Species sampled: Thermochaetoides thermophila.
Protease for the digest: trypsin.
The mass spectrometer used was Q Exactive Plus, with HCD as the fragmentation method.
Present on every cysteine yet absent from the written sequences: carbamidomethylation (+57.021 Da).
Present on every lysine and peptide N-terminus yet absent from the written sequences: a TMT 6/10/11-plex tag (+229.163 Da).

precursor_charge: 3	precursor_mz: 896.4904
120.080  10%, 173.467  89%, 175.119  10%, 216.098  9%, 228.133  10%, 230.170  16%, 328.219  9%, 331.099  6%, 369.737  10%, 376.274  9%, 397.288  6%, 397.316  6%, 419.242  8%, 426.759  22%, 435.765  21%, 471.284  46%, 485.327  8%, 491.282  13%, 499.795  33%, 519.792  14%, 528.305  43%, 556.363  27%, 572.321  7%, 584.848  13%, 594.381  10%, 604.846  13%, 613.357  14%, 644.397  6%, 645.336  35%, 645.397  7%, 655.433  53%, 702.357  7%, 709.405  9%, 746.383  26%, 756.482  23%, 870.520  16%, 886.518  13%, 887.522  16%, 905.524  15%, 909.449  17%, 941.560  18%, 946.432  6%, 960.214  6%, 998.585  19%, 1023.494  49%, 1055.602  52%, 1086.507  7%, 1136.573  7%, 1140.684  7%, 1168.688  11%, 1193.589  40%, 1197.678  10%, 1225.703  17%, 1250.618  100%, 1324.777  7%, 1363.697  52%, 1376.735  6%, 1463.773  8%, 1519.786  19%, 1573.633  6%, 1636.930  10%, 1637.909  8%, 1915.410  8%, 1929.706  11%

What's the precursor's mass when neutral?
From (m/z − 1.00728) × 3 we get 2686.449 Da.

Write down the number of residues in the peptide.
The peptide has 25 residues.

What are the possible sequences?
LAAAVTNAGGLGVLGGINYTPEMLR
Estimated confidence: near certain

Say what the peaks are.
y1 = 175.119, int TN = 216.098, int IN = 228.133, tag ion = 230.170, y3 = 419.242, b3 = 485.327, b4 = 556.363, y5 = 645.336, b5 = 655.433, y6 = 746.383, b6 = 756.482, b7 = 870.520, y7 = 909.449, b8 = 941.560, b9 = 998.585, y8 = 1023.494, b10 = 1055.602, y9 = 1136.573, a11 = 1140.684, b11 = 1168.688, y10 = 1193.589, b12 = 1225.703, y11 = 1250.618, b13 = 1324.777, y12 = 1363.697, y14 = 1519.786

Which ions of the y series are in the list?
y1, y3, y5, y6, y7, y8, y9, y10, y11, y12 and y14.

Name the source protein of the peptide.
2-nitropropane dioxygenase-like protein (CTHT_0038630, G0S8M6, Chaetomium thermophilum), residues 34 to 58.